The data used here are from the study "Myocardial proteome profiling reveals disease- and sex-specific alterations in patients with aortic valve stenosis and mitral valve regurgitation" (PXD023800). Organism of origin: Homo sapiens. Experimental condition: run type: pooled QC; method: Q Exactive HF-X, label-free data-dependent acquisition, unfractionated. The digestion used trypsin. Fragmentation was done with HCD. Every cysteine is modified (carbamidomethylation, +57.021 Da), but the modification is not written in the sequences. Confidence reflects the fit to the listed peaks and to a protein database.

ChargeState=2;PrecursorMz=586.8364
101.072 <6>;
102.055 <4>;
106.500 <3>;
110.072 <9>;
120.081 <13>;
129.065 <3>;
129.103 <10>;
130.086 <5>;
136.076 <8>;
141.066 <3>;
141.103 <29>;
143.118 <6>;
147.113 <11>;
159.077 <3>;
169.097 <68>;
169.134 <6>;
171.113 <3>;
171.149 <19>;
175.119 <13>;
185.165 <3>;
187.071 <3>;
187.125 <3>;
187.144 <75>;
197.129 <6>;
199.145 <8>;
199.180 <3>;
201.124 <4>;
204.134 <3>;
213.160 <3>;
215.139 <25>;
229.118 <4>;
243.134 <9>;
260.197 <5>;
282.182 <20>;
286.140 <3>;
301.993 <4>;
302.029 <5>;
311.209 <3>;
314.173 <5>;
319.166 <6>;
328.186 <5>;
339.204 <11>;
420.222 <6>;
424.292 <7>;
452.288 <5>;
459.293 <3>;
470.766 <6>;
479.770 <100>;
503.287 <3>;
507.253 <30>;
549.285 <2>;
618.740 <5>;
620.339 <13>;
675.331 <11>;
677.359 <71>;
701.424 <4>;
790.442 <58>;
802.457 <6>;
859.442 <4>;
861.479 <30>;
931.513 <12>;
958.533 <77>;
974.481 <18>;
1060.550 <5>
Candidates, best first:
  TIPALGLSTSGR, probability 99%
PTMs: none | Theoretical neutral mass: 1171.6561 Da | Precursor error: +1.8 ppm | Matched intensity: 72% | Backbone bonds with an ion: 8 of 11 | Organism: Homo sapiens | Measured neutral mass: 1171.658 Da | Termini: one end was not made by the enzyme | Residues the ladder does not order: T1-I2, T9-G11
Fragment matches: 141.103 [internal PA-CO]; 143.118 [internal LG-CO]; 169.097 [internal PA]; 171.113 [internal LG]; 175.119 [y1]; 187.144 [a2]; 197.129 [b2-H2O]; 201.124 [internal LS]; 215.139 [b2]; 282.182 [internal IPA]; 339.204 [internal PALG]; 420.222 [y4]; 452.288 [internal PALGL]; 470.766 [y10-H2O^2]; 479.770 [y10^2]; 507.253 [y5]; 620.339 [y6]; 677.359 [y7]; 790.442 [y8]; 861.479 [y9]; 958.533 [y10]